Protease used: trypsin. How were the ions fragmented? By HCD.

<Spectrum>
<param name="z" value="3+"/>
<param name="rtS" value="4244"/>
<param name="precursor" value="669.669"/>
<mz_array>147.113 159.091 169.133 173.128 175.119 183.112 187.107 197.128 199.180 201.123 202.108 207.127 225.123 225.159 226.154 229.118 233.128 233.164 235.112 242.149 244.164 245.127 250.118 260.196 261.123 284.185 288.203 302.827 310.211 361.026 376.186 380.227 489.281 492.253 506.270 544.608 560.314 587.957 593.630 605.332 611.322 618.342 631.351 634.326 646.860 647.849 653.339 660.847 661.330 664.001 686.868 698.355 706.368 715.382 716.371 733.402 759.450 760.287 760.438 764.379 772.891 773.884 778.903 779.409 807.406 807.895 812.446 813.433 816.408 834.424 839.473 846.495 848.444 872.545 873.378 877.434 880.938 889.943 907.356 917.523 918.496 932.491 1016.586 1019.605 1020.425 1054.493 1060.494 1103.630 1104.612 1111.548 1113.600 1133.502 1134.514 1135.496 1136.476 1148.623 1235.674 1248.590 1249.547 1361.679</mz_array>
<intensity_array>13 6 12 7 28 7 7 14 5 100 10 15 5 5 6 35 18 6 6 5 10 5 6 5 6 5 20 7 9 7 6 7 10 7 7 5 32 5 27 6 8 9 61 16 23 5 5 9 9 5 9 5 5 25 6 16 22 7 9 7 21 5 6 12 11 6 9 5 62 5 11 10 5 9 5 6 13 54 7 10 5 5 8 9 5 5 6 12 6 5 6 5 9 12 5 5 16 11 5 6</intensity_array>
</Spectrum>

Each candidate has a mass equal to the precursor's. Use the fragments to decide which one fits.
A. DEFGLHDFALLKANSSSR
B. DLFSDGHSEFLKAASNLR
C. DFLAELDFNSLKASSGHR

Option B. How many b and y ions match? 1 for A, 17 for B and 4 for C.

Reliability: 99%
Peak labels:
- 175.12: y1
- 201.12: a2
- 229.12: b2
- 288.20: y2
- 376.19: b3
- 380.23: y7²⁺
- 489.28: y4
- 544.61: y15³⁺
- 560.31: y5
- 593.63: y16³⁺
- 618.34: y11²⁺
- 631.35: y6
- 664.00: precursor-NH3³⁺
- 686.87: y12²⁺
- 706.37: y13-H2O²⁺
- 715.38: y13²⁺
- 759.45: y7
- 764.38: y14-NH3²⁺
- 772.89: y14²⁺
- 807.41: y15-H2O²⁺
- 807.90: y15-NH3²⁺
- 816.41: y15²⁺
- 880.94: y16-H2O²⁺
- 889.94: y16²⁺
- 1019.61: y9
- 1235.67: y11